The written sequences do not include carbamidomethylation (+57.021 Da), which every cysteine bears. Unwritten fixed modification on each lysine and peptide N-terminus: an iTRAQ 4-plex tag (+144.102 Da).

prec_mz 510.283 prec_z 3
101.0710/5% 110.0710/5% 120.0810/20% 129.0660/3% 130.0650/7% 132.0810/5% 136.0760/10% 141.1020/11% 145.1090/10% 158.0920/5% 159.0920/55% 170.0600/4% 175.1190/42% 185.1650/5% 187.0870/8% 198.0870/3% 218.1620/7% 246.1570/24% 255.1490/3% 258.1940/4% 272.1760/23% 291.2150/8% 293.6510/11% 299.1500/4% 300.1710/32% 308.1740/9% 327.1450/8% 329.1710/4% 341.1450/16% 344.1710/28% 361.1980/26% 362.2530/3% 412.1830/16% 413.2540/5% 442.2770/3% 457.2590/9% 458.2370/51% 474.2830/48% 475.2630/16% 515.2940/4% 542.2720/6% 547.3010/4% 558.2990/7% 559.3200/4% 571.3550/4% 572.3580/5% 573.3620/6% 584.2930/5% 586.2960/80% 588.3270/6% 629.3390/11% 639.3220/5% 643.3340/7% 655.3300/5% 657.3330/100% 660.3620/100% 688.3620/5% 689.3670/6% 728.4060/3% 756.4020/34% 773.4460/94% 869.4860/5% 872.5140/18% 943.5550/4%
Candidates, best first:
* TPDQAVLWLWR [very high, 99%]
Modified residues: only the fixed ones
Molecular formula: C70[13C]3H109N18[15N]O17
Calculated monoisotopic mass: 1527.8320 Da
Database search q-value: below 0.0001
Source protein: Sulfhydryl oxidase 2 (Qsox2, Q3TMX7)
Protein positions: 490-500
Measured neutral mass: 1527.827 Da
Order taken from the database: P2-D3
Peak annotations: 101.0710 [imm Q] | 145.1090 [tag ion] | 158.0920 [y1-NH3] | 159.0920 [imm W] | 175.1190 [y1] | 218.1620 [a1] | 246.1570 [b1] | 272.1760 [int(LW-CO)] | 300.1710 [int(LW)] | 341.1450 [int(PDQ)] | 344.1710 [y2-NH3] | 361.1980 [y2] | 412.1830 [int(PDQA)] | 413.2540 [int(LWL)] | 457.2590 [y3-NH3] | 458.2370 [b3] | 474.2830 [y3] | 558.2990 [a4] | 586.2960 [b4] | 629.3390 [a5] | 639.3220 [b5-H2O] | 643.3340 [y4-NH3] | 657.3330 [b5] | 660.3620 [y4] | 728.4060 [a6] | 756.4020 [b6] | 773.4460 [y5] | 869.4860 [b7] | 872.5140 [y6] | 943.5550 [y7]

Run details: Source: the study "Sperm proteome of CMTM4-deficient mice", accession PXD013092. Species sampled: Mus musculus. The sample: material: sperm; itraq mix: Cmtm4 knockout and wild type. Proteolytic enzyme: trypsin. The data come from Q Exactive.